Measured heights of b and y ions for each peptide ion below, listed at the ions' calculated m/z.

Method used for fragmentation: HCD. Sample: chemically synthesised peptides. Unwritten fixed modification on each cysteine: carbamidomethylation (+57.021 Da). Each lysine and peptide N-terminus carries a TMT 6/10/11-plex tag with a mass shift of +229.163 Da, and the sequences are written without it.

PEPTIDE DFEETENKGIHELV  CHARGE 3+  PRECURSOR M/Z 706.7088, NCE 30
<811.427, 1000> (b10++)
<754.885, 887> (b9++)
<726.375, 240> (b8++)
<497.272, 197> (y4)
<621.308, 197> (b3)
<750.351, 141> (b4)
<345.197, 113> (b1)
<879.957, 85> (b11++)
<492.266, 56> (b2)
<851.398, 56> (b5)
<231.170, 42> (y2)
<118.086, 28> (y1)
<944.478, 28> (b12++)
<980.441, 28> (b6)
<684.888, 14> (y10++)
<1094.484, 14> (b7)

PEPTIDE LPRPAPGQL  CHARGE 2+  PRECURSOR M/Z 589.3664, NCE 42
<343.254, 1000> (b1)
<835.478, 650> (y8)
<414.235, 640> (y4)
<582.325, 190> (y6)
<382.753, 160> (b5++)
<459.790, 130> (b7++)
<523.819, 130> (b8++)
<132.102, 80> (y1)
<260.160, 80> (y2)
<317.182, 70> (y3)
<596.408, 60> (b3)
<431.279, 50> (b6++)
<485.272, 50> (y5)
<347.234, 40> (b4++)
<764.498, 40> (b5)
<918.572, 40> (b7)
<693.461, 20> (b4)
<738.426, 20> (y7)
<1046.631, 10> (b8)

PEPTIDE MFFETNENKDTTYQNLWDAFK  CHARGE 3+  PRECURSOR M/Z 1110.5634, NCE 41
<361.211, 1000> (b1)
<594.381, 890> (y3)
<376.276, 830> (y1)
<508.279, 570> (b2)
<523.344, 440> (y2)
<709.408, 310> (y4)
<784.390, 310> (b4)
<655.348, 290> (b3)
<857.929, 270> (b10++)
<895.488, 220> (y5)
<885.438, 120> (b5)
<999.481, 80> (b6)
<1128.523, 80> (b7)
<1008.572, 70> (y6)
<908.453, 60> (b11++)
<1122.615, 60> (y7)
<1242.566, 60> (b8)
<800.416, 40> (b9++)
<958.977, 30> (b12++)
<1104.538, 30> (b14++)
<1161.559, 30> (b15++)
<1040.509, 20> (b13++)

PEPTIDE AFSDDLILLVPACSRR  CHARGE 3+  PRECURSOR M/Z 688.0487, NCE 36
<878.446, 1000> (b6)
<765.362, 740> (b5)
<991.530, 610> (b7)
<746.373, 540> (y6)
<373.690, 390> (y6++)
<1104.614, 270> (b8)
<175.119, 230> (y1)
<649.392, 120> (y11++)
<845.441, 110> (y7)
<423.224, 100> (y7++)
<650.335, 100> (b4)
<536.308, 80> (y9++)
<958.525, 80> (y8)
<301.207, 70> (b1)
<706.906, 70> (y12++)
<1217.698, 70> (b9)
<1071.609, 60> (y9)
<448.276, 50> (b2)
<479.766, 50> (y8++)
<881.469, 50> (y15++)
<944.514, 40> (b15++)
<331.220, 20> (y2)
<418.252, 20> (y3)
<535.308, 20> (b3)
<578.283, 20> (y4)
<592.850, 20> (y10++)
<807.935, 20> (y14++)
<1316.766, 20> (b10)

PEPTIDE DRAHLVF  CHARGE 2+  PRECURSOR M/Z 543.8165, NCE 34
<411.743, 1000> (b5++)
<461.277, 860> (b6++)
<355.201, 500> (b4++)
<345.197, 230> (b1)
<166.086, 110> (y1)
<709.394, 110> (b4)
<265.155, 70> (y2)
<501.298, 70> (b2)
<742.436, 60> (y6)
<822.478, 60> (b5)
<572.335, 40> (b3)
<515.298, 30> (y4)
<586.335, 20> (y5)

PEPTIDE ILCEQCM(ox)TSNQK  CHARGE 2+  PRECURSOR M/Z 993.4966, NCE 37
<343.254, 1000> (b1)
<456.338, 510> (b2)
<376.276, 480> (y1)
<705.409, 480> (y4)
<745.412, 390> (b4)
<873.470, 350> (b5)
<504.334, 280> (y2)
<616.369, 280> (b3)
<618.377, 240> (y3)
<806.457, 240> (y5)
<1033.501, 230> (b6)
<953.492, 130> (y6)
<1113.523, 30> (y7)
<1281.584, 20> (b8)
<1530.655, 20> (y10)
<1610.717, 20> (b11)
<1643.739, 20> (y11)
<1180.536, 10> (b7)

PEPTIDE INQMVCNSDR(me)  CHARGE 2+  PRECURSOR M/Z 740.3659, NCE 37
<189.135, 1000> (y1)
<343.254, 380> (b1)
<716.396, 360> (b4)
<585.356, 330> (b3)
<815.465, 240> (b5)
<1137.478, 230> (y9)
<457.297, 210> (b2)
<1291.597, 110> (b9)
<665.267, 90> (y5)
<764.336, 90> (y6)
<895.376, 90> (y7)
<975.495, 70> (b6)
<304.162, 60> (y2)
<1023.435, 60> (y8)
<391.194, 50> (y3)
<1089.538, 50> (b7)
<505.237, 40> (y4)

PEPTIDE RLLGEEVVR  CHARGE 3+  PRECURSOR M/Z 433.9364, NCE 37
<464.277, 1000> (b6++)
<175.119, 636> (y1)
<688.362, 439> (y6)
<502.298, 318> (y4)
<373.256, 303> (y3)
<513.811, 273> (b7++)
<399.755, 227> (b5++)
<193.639, 167> (b1++)
<274.187, 167> (y2)
<927.546, 167> (b6)
<631.341, 106> (y5)
<563.345, 91> (b8++)
<801.446, 91> (y7)
<914.531, 61> (y8)
<1026.615, 45> (b7)
<250.181, 30> (b2++)
<306.723, 30> (b3++)
<798.503, 15> (b5)

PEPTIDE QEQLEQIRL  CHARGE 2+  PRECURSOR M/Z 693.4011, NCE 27
<627.854, 1000> (b8++)
<358.229, 480> (b1)
<529.346, 460> (y4)
<487.271, 410> (b2)
<857.457, 380> (b5)
<615.330, 230> (b3)
<728.414, 210> (b4)
<985.515, 200> (b6)
<899.531, 190> (y7)
<1028.573, 150> (y8)
<288.203, 130> (y2)
<658.388, 100> (y5)
<1098.599, 100> (b7)
<401.287, 80> (y3)
<771.472, 80> (y6)
<132.102, 10> (y1)

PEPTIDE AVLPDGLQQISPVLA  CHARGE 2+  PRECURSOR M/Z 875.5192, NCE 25
<399.260, 1000> (y4)
<1351.778, 930> (b11)
<1264.746, 670> (b10)
<513.360, 480> (b3)
<486.292, 460> (y5)
<895.545, 410> (b7)
<1023.604, 360> (b8)
<1151.662, 280> (b9)
<400.276, 190> (b2)
<725.440, 170> (b5)
<203.139, 140> (y2)
<782.461, 130> (b6)
<1237.679, 40> (y12)
<1350.763, 40> (y13)
<727.435, 30> (y7)
<302.207, 20> (y3)
<599.376, 20> (y6)
<855.493, 20> (y8)
<1547.899, 20> (b13)
<301.207, 10> (b1)

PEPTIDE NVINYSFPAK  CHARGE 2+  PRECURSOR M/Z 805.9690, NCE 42
<344.213, 1000> (b1)
<443.282, 640> (b2)
<544.366, 630> (y3)
<376.276, 390> (y1)
<670.409, 320> (b4)
<556.366, 270> (b3)
<691.434, 120> (y4)
<833.472, 100> (b5)
<920.504, 90> (b6)
<447.313, 70> (y2)
<778.466, 60> (y5)
<941.529, 40> (y6)
<1055.572, 30> (y7)
<1067.572, 20> (b7)
<1168.656, 10> (y8)

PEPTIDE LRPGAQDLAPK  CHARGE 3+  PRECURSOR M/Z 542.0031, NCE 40
<484.280, 1000> (b7++)
<473.328, 830> (y2)
<376.276, 300> (y1)
<967.552, 270> (b7)
<237.168, 160> (y2++)
<540.822, 160> (b8++)
<544.366, 160> (y3)
<576.340, 120> (b9++)
<657.450, 100> (y4)
<1151.673, 100> (b9)
<1080.636, 70> (b8)
<426.766, 50> (b6++)
<343.254, 40> (b1)
<499.355, 40> (b2)
<772.477, 40> (y5)
<250.181, 20> (b2++)
<327.218, 20> (b4++)
<362.737, 20> (b5++)
<724.467, 20> (b5)
<852.525, 20> (b6)
<641.377, 10> (y10++)

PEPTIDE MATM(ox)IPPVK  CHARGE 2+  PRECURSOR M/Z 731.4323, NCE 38
<669.450, 1000> (y4)
<376.276, 190> (y1)
<533.295, 170> (b3)
<572.397, 170> (y3)
<680.331, 170> (b4)
<361.211, 150> (b1)
<432.248, 130> (b2)
<793.415, 80> (b5)
<782.534, 50> (y5)
<475.344, 40> (y2)
<335.228, 30> (y4++)

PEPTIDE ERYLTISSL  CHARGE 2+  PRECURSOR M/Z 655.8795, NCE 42
<446.758, 1000> (b5++)
<219.134, 964> (y2)
<132.102, 655> (y1)
<892.509, 440> (b5)
<546.816, 405> (b7++)
<503.300, 381> (b6++)
<590.332, 274> (b8++)
<396.234, 250> (b4++)
<359.213, 214> (b1)
<515.314, 190> (b2)
<791.461, 179> (b4)
<306.166, 131> (y3)
<1092.625, 83> (b7)
<678.377, 71> (b3)
<952.546, 71> (y8)
<1005.593, 71> (b6)